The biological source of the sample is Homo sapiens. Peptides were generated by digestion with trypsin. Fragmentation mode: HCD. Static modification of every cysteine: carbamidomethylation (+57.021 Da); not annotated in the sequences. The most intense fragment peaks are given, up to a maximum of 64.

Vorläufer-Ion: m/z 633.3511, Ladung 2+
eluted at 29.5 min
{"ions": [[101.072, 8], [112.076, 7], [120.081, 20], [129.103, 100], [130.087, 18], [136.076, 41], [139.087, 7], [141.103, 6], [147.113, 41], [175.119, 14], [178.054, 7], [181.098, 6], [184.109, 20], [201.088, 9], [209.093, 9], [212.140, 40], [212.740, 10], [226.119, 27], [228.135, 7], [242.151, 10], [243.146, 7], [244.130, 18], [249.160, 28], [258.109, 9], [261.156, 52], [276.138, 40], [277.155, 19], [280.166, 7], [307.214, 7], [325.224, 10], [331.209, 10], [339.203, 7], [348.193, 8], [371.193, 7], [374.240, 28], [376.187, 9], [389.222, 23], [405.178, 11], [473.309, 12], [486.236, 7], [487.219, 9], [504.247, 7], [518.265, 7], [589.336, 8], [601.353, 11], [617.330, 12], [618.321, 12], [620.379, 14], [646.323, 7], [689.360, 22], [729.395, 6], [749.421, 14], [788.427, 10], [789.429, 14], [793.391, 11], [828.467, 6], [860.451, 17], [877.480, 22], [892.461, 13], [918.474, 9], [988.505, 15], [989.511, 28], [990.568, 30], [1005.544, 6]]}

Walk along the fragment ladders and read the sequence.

The precursor ion at m/z 633.3511 carries charge 2+, so its neutral mass is 1264.688 Da.

Start at 19.018 (water plus a proton) and follow the y series from the C-terminus:
y1 147.113: +128.095 = K
y2 261.156: +114.043 = N
y3 374.240: +113.084 = L/I
y4 473.309: +99.069 = V
y5 620.379: +147.070 = F
y6 749.421: +129.042 = E
y7 877.480: +128.059 = Q
y8 990.568: +113.088 = L/I
Beyond the last y ion, up to the whole peptide (MH+): 275.13 = a gap that could be F + Q, or K + M(+15.99)

b series, reading in from the N-terminus, initial value a proton (1.007):
b2 276.138: +275.131 = a gap that could be F + Q, or K + M(+15.99)
b3 389.222: +113.084 = L/I
b5 646.323: +257.101 = a gap that could be A + W, or C(+57.02) + P, or E + Q
b6 793.391: +147.068 = F
b7 892.461: +99.070 = V
b8 1005.544: +113.083 = L/I
Interval from the last b ion to the full peptide (MH+ less H2O): 242.14 = a gap that could be E + L/I, or K + N

These steps get as far as <gap 275.131>LQEFVLNK, leaving the gaps open. L stands for leucine or isoleucine, which have the same mass.

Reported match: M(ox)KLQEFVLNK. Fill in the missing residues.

Gap 275.131 -> M(ox)K (275.130)
The peptide's calculated mass is 1264.685 Da.

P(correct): 0.99
Peak annotations:
101.072 Q immonium
120.081 F immonium
129.103 y(1)-H2O
130.087 y(1)-NH3
147.113 y(1)
212.140 b(2)-CH4SO
243.146 y(2)-H2O
244.130 y(2)-NH3
261.156 y(2)
276.138 b(2)
325.224 b(3)-CH4SO
371.193 internal LQE
374.240 y(3)
376.187 internal EFV
389.222 b(3)
405.178 internal QEF
473.309 y(4)
504.247 internal QEFV
518.265 internal LQEF
601.353 parent-CH4SO^2+
620.379 y(5)
646.323 b(5)
729.395 b(6)-CH4SO
749.421 y(6)
793.391 b(6)
828.467 b(7)-CH4SO
860.451 y(7)-NH3
877.480 y(7)
892.461 b(7)
990.568 y(8)
1005.544 b(8)